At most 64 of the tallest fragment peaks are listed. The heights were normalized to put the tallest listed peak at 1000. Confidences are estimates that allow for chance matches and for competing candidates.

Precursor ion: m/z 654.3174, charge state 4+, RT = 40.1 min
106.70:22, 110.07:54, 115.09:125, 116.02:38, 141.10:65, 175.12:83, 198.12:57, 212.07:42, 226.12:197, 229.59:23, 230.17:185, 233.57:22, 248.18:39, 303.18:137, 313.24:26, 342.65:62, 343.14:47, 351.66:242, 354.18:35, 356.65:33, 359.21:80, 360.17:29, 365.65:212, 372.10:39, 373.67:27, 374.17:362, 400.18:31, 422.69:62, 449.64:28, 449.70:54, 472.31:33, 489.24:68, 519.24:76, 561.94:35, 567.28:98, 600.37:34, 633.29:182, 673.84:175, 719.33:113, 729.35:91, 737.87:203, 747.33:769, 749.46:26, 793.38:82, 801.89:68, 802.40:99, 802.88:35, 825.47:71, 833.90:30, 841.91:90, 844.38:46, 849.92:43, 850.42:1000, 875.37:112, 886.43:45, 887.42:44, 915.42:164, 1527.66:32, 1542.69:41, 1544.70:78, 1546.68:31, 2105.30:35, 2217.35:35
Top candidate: [TMT6plex]-EC[Carbamidomethyl]NNPAPQQGGK[TMT6plex]PC[Carbamidomethyl]EGEQR - 99%
Modified residues: a TMT 6/10/11-plex tag on the N-terminus, carbamidomethylation on C2, a TMT 6/10/11-plex tag on K12 and carbamidomethylation on C14
Precursor mass error: -0.9 ppm
Matched intensity: 67%
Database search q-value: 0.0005
Precursor neutral mass: 2613.240 Da
Peak identities: y1+ = 175.12, internal PQ-CO = 198.12, internal PQ = 226.12, intact tag = 230.17, y2+ = 303.18, internal PQQ = 354.18, b1+ = 359.21, internal GGK[TMT6plex] = 472.31, y4+ = 489.24, b2+ = 519.24, y13+++ = 567.28, internal QGGK[TMT6plex] = 600.37, b3+ = 633.29, y10++ = 673.84, a4+ = 719.33, y11-NH3++ = 729.35, y11++ = 737.87, b4+ = 747.33, y12-NH3++ = 793.38, y12++ = 801.89, y12++ 13C = 802.40, internal PQQGGK[TMT6plex] = 825.47, y13-NH3++ = 841.91, b5+ = 844.38, y13++ = 850.42, y7+ = 875.37, a6+ = 887.42, b6+ = 915.42

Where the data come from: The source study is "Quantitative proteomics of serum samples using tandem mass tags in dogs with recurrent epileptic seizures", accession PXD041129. Species of origin: Canis lupus. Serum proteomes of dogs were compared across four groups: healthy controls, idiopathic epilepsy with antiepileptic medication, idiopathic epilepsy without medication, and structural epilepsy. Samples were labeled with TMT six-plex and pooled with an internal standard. Proteins were cut into peptides with trypsin. The experiment used Q Exactive as its mass spectrometer.